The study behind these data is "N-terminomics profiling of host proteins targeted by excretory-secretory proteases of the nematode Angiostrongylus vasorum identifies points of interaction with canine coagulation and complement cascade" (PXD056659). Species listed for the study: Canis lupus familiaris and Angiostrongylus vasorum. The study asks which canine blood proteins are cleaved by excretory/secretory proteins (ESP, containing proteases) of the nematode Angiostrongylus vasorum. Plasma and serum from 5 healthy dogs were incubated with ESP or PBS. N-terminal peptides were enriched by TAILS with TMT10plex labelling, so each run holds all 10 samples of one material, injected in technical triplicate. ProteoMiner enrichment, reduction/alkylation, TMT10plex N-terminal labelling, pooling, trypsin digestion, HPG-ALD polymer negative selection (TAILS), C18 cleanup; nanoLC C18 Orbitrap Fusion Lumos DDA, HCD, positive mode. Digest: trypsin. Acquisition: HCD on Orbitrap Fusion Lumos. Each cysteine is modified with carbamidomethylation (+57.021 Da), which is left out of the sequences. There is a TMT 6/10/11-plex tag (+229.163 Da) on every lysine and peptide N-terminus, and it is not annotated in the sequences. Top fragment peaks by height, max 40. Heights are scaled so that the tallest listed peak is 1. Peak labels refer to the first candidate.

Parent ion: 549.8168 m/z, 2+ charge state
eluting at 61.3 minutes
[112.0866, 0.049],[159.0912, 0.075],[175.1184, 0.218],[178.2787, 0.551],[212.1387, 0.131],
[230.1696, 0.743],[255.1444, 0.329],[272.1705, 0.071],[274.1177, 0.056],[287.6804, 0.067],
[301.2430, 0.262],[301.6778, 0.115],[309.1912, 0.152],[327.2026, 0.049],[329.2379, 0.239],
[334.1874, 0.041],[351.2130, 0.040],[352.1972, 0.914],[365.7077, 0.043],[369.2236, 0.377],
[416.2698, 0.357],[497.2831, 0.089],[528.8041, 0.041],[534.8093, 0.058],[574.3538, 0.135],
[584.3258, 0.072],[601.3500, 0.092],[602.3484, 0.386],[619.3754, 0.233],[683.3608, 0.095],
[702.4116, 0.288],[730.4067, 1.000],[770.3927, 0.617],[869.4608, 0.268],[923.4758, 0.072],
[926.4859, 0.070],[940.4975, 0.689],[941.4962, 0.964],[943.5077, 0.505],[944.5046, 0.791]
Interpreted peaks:
- imm R-17, 112.0866
- imm W, 159.0912
- y1, 175.1184
- whole tag, 230.1696
- y2-17, 255.1444
- y2, 272.1705
- int. SW, 274.1177
- a1, 301.2430
- b1, 329.2379
- y3-18, 351.2130
- y3-17, 352.1972
- y3, 369.2236
- b2, 416.2698
- y4, 497.2831
- a3, 574.3538
- b3, 602.3484
- y5, 683.3608
- a4, 702.4116
- b4, 730.4067
- y6, 770.3927
Leading candidate: VSWQPPR (99%)
Mods: only the fixed ones
Molecular formula: C48[13C]4H80N13[15N]O12
Precursor error: +0.5 ppm
Intensity explained: 56%
Bond coverage: 6 of 6
Observed mass: 1097.619 Da
Specificity: one end was not made by the enzyme
Residues the ladder does not order: none